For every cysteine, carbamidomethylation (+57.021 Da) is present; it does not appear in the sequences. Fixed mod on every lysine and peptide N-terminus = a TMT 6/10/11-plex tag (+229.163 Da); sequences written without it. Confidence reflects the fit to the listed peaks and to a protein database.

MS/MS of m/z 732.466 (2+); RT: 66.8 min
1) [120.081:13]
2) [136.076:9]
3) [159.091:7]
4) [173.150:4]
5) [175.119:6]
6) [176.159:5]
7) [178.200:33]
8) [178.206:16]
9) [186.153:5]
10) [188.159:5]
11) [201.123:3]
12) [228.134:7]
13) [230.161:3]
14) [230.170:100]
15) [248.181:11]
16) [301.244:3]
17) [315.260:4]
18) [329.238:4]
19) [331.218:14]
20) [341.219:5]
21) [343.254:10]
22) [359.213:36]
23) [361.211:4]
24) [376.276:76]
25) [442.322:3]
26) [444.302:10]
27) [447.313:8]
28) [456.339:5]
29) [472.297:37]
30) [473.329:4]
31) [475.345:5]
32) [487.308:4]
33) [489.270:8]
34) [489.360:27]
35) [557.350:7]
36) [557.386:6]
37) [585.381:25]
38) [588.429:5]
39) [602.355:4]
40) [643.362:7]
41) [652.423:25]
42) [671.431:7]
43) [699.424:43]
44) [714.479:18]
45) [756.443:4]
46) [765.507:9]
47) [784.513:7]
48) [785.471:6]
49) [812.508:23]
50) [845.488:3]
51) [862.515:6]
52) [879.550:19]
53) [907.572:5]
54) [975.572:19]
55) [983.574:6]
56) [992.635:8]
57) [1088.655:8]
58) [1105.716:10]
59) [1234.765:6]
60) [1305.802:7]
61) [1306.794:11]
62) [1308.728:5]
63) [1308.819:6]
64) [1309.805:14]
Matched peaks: y1+ 376.276, y2+ 489.360, y3+ 652.423, y4+ 765.507, y5+ 879.550, y6+ 992.635, y7+ 1105.716, b1+ 359.213, b2+ 472.297, b3+ 585.381, b4+ 699.424, b5+ 812.508, b6+ 975.572, b7+ 1088.655, a1+ 331.218, a2+ 444.302, a3+ 557.386, a4+ 671.431, a5+ 784.513, internal-IN 228.134, internal-LIN 341.219, imm Y 136.076, intact tag 230.170
Peptide: ELINIYLK
Confidence: 0.99
Modified residues: only the fixed ones
Formula: C64[13C]8H120N12[15N]2O17
Explained intensity: 64%
Backbone bonds with an ion: 7 of 7
Species: Mus musculus
Order not shown by the fragments: none

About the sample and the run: The sample was sourced from Mus musculus. Conditions of this sample: run type: fraction series; material: liver; genotype: Hlcs floxed; time: 24 h fasted; tmt mix: eGFP-injected control and iCre-injected Hlcs liver knockout; fraction: 12. Proteins were digested with trypsin. For these measurements the instrument was Orbitrap Fusion Lumos and fragmentation was done by HCD.